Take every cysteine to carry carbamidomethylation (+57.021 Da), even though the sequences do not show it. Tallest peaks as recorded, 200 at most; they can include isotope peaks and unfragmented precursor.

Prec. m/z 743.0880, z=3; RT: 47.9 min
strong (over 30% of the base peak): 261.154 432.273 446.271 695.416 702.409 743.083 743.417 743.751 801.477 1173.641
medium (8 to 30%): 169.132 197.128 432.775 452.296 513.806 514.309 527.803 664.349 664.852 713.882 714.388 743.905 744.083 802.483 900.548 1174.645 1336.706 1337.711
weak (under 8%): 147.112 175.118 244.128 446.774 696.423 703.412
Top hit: RPVVKDPVYGSEVVTQLVNK [0.90]
Formula: C100H167N27O30
Order taken from the database: R1-V4, K5-D6, P7-V8, G10-E12, T15-V18
Peak annotations: [(743.42, "p^3 M+1"), (743.75, "p^3 M+2"), (743.08, "p^3"), (801.48, "y7"), (695.42, "b6"), (1173.64, "y11"), (446.27, "b8^2"), (702.41, "y6"), (261.15, "y2"), (1336.71, "y12"), (169.13, "internal PV-CO"), (1174.65, "y11 M+1"), (900.55, "y8"), (1337.71, "y12 M+1"), (713.88, "b13^2"), (664.85, "b12^2 M+1"), (714.39, "b13^2 M+1"), (664.35, "b12^2"), (527.80, "b9^2"), (744.08, "p^3 M+3"), (802.48, "y7 M+1"), (197.13, "internal PV"), (452.30, "b4"), (147.11, "y1"), (446.77, "b8^2 M+1"), (696.42, "b6 M+1"), (244.13, "y2-NH3"), (703.41, "y6 M+1")]

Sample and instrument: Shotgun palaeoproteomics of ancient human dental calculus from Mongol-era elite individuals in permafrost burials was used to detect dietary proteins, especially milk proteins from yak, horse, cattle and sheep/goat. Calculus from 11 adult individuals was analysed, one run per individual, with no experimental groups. Recorded for this sample: organism: Homo sapiens; material: dental calculus (archaeological); extract: SP3 protein extraction, trypsin digest. The digestion used trypsin.